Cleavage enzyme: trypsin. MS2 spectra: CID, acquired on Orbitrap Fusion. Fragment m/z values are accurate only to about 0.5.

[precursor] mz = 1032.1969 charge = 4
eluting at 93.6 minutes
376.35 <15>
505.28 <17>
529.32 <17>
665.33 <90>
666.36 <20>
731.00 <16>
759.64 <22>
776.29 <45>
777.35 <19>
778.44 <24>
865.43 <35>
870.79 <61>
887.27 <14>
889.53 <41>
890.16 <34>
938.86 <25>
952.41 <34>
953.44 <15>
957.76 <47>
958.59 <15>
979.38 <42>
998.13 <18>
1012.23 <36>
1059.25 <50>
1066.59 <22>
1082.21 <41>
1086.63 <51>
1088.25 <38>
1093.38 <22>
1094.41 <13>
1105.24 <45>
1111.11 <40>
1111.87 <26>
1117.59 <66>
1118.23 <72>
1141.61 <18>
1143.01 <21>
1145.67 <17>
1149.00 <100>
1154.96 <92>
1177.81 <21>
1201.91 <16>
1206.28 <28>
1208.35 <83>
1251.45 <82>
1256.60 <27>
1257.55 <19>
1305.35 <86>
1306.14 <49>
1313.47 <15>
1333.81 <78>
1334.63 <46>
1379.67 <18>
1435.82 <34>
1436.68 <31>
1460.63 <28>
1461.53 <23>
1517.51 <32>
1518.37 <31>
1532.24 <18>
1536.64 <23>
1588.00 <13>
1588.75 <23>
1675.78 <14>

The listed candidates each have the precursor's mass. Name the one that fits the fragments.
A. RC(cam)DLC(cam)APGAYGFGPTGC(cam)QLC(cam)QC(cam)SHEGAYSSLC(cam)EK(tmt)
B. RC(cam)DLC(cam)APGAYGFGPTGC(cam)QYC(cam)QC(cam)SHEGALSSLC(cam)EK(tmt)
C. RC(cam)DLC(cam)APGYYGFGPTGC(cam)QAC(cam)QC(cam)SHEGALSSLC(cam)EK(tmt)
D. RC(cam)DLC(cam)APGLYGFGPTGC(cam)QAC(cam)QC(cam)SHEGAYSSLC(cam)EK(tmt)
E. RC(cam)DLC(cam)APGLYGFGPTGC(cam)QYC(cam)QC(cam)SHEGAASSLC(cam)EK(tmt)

Option: C; peptide: RC(cam)DLC(cam)APGYYGFGPTGC(cam)QAC(cam)QC(cam)SHEGALSSLC(cam)EK(tmt). b and y ions matched: 17 for A, 19 for B, 34 for C, 18 for D and 19 for E.

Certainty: secure
Peak labels: 376.35 y1+ | 505.28 y2+ | 665.33 y3+ | 666.36 y3+ isotope | 731.00 b12++ | 759.64 b13++ | 776.29 b6+ | 777.35 b6+ isotope | 778.44 y4+ | 865.43 y5+ | 870.79 y21+++ | 887.27 b16++ | 889.53 y22+++ | 952.41 y6+ | 953.44 y6+ isotope | 957.76 y24+++ or b17-H2O++ | 998.13 y15++ | 1066.59 b19++ | 1093.38 b9+ | 1094.41 b9+ isotope | 1117.59 y28+++ | 1177.81 y18++ | 1206.28 y19++ | 1256.60 b10+ or y20++ | 1305.35 y21++ | 1313.47 b11+ | 1333.81 y22++ | 1435.82 y24++ | 1460.63 b12+ | 1461.53 b12+ isotope | 1517.51 b13+ or y25++ | 1588.00 b28++ | 1675.78 y28++